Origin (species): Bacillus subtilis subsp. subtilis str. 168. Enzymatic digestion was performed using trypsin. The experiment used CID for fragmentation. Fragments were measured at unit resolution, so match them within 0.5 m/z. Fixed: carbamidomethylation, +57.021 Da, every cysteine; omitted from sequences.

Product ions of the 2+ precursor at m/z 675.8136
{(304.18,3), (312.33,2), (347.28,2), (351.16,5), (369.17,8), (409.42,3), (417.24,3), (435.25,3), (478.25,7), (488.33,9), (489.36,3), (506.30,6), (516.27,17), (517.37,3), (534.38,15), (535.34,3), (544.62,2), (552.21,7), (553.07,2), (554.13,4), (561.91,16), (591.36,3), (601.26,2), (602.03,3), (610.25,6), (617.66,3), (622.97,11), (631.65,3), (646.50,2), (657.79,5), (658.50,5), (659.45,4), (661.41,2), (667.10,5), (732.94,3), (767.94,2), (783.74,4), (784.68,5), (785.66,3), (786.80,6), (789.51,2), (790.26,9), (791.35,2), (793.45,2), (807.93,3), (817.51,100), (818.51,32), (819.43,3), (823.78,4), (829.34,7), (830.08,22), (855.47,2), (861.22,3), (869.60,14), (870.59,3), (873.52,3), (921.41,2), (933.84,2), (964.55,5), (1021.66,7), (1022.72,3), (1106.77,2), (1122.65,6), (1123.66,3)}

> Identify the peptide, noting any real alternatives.
EVTGFPEIMDGR
Probability correct: 90%

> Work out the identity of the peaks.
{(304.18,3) none, (312.33,2) b3-H2O, (347.28,2) y3, (351.16,5) none, (369.17,8) b4-H2O, (409.42,3) none, (417.24,3) none, (435.25,3) none, (478.25,7) y4, (488.33,9) none, (489.36,3) none, (506.30,6) a5, (516.27,17) b5-H2O, (517.37,3) none, (534.38,15) b5, (535.34,3) b5 13C, (544.62,2) none, (552.21,7) none, (553.07,2) none, (554.13,4) none, (561.91,16) y10++, (591.36,3) y5, (601.26,2) none, (602.03,3) none, (610.25,6) none, (617.66,3) none, (622.97,11) none, (631.65,3) none, (646.50,2) none, (657.79,5) none, (658.50,5) none, (659.45,4) none, (661.41,2) none, (667.10,5) none, (732.94,3) none, (767.94,2) none, (783.74,4) none, (784.68,5) none, (785.66,3) none, (786.80,6) none, (789.51,2) none, (790.26,9) none, (791.35,2) none, (793.45,2) none, (807.93,3) none, (817.51,100) y7, (818.51,32) y7 13C, (819.43,3) none, (823.78,4) none, (829.34,7) none, (830.08,22) none, (855.47,2) b8-H2O, (861.22,3) none, (869.60,14) none, (870.59,3) none, (873.52,3) b8, (921.41,2) none, (933.84,2) none, (964.55,5) y8, (1021.66,7) y9, (1022.72,3) y9 13C, (1106.77,2) none, (1122.65,6) y10, (1123.66,3) y10 13C}

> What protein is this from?
Bifunctional purine biosynthesis protein PurH (purH, P12048), residues 52 to 63.